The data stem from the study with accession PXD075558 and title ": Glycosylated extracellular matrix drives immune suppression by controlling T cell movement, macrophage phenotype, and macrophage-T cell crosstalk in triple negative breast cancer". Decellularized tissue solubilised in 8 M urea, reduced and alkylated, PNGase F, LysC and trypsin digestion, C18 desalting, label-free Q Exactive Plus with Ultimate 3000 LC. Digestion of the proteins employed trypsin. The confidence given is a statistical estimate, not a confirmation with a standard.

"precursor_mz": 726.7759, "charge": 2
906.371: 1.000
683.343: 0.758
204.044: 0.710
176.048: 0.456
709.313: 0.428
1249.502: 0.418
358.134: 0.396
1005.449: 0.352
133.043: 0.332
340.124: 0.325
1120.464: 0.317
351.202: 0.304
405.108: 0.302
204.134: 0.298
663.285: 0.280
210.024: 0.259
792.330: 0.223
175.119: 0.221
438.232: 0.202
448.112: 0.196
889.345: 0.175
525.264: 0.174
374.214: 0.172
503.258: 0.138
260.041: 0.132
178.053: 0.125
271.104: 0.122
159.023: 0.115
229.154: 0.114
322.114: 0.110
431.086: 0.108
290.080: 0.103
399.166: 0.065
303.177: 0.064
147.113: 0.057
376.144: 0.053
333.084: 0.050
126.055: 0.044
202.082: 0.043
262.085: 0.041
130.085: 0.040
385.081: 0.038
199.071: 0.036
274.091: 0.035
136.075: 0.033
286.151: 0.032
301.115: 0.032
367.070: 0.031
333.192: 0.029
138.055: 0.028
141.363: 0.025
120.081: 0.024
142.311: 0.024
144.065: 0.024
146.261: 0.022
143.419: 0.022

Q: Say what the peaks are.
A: y1 at 175.119, y2 at 303.177, y3 at 374.214, y4 at 503.258, y5 at 663.285, y6 at 792.330, y7 at 906.371, y8 at 1005.449, y9 at 1120.464, y10 at 1249.502, b1 at 204.044, b2 at 333.084, b3 at 448.112, y2-17 at 286.151, y7-17 at 889.345, a1 at 176.048, int EC[+57.0215]-28 at 262.085, int EC[+57.0215] at 290.080, Imm-C(cam) at 133.043

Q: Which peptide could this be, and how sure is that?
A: [+43.0058]-C[+57.0215]EDVNEC[+57.0215]EAQR - 0.90

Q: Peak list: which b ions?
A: b1, b2 and b3.

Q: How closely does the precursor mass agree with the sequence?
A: Since the calculated m/z is 726.7775, the error works out to -2.3 ppm.

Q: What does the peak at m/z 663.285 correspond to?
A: Peak at m/z 663.285, assigned y5: the last 5 residues (CEAQR), charge 1+.

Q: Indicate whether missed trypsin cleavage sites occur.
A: None.